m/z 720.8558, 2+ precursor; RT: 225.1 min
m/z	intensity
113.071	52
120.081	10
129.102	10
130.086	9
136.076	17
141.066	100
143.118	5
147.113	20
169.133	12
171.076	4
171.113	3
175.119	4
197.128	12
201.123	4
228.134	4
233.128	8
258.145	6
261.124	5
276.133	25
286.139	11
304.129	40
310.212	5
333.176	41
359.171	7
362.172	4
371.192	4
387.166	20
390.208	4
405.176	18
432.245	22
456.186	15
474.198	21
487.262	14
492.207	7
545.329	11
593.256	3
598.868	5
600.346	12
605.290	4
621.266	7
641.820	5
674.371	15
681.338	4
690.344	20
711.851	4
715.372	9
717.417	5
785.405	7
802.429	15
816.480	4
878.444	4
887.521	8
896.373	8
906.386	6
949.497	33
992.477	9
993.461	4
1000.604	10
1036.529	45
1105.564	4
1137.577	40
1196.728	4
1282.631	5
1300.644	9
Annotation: 147.113: y1, 333.176: y3, 432.245: y4, 545.329: y5, 674.371: y6, 802.429: y7, 949.497: y8, 1036.529: y9, 1137.577: y10, 1300.644: y11, 141.066: b1, 304.129: b2, 405.176: b3, 492.207: b4, 896.373: b7, 129.102: y1-H2O, 130.086: y1-NH3, 258.145: y2-H2O, 785.405: y7-NH3, 1282.631: y11-H2O, 641.820: y11-H2O²⁺, 387.166: b3-H2O, 474.198: b4-H2O, 621.266: b5-H2O, 113.071: a1, 276.133: a2, 711.851: parent-H2O²⁺, 286.139: internal VGE, 371.192: internal QEL, 120.081: immonium F, 136.076: immonium Y
Putative peptide: [Carbamyl]-PYTSFQELVGEK - 0.99
Mods: carbamylation on the N-terminus | Chemical formula: C65H97N15O22 | Monoisotopic mass: 1439.6933 Da | Explained intensity: 74% | Cleavages seen: 10 of 11 | Order taken from the database: G10-E11

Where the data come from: The sample analysed here came from Homo sapiens. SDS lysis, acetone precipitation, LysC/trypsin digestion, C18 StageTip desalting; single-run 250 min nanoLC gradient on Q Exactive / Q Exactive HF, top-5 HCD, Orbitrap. The sample: material: cell line; strain: KURAMOCHI. The protease used was trypsin. Which fragmentation method? HCD.